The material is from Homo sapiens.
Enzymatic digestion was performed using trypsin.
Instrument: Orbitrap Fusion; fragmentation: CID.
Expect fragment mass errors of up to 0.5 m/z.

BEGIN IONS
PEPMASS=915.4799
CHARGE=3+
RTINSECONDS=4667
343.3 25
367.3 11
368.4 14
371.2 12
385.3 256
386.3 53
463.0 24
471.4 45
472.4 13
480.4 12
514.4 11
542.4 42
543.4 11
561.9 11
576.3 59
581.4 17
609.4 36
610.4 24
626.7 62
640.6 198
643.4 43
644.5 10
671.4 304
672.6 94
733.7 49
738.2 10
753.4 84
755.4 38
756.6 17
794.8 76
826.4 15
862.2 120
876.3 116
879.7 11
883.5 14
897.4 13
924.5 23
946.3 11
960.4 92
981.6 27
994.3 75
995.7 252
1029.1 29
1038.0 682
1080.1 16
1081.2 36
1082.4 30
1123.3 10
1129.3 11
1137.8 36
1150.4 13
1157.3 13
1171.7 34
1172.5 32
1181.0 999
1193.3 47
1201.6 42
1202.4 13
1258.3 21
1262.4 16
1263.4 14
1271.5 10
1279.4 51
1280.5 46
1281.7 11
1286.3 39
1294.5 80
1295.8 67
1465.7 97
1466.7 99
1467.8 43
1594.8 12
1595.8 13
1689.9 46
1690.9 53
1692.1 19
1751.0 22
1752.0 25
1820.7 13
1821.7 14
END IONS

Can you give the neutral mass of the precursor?
From (m/z − 1.00728) × 3 we get 2743.418 Da.

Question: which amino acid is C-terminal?
Residue: arginine (R).

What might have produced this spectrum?
(tmt)-LQAEPRPEEPPNYPAAPASDPLR - firm

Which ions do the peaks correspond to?
385.3 = y3, 755.4 = y7, 994.3 = y10, 1465.7 = y14, 733.7 = y14++, 1594.8 = y15, 862.2 = y16++, 1038.0 = y19++, 1137.8 = y21++, 1201.6 = y22++, 343.3 = b1, 471.4 = b2, 542.4 = b3, 671.4 = b4, 463.0 = b6++, 640.6 = b9++, 1751.0 = b13, 876.3 = b13++, 960.4 = b15++, 995.7 = b16++, 1181.0 = b20++, 1171.7 = b20-H2O++, 643.4 = a4, 386.3 = y3 isotope, 472.4 = b2 isotope, 543.4 = b3 isotope, 672.6 = b4 isotope, 1466.7 = y14 isotope, 1595.8 = y15 isotope, 1752.0 = b13 isotope

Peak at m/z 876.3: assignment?
The peak at m/z 876.3 is the ion b13++, which here means the first 13 residues (LQAEPRPEEPPNY), charge 2+.

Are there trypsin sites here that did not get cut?
Missed sites: 0.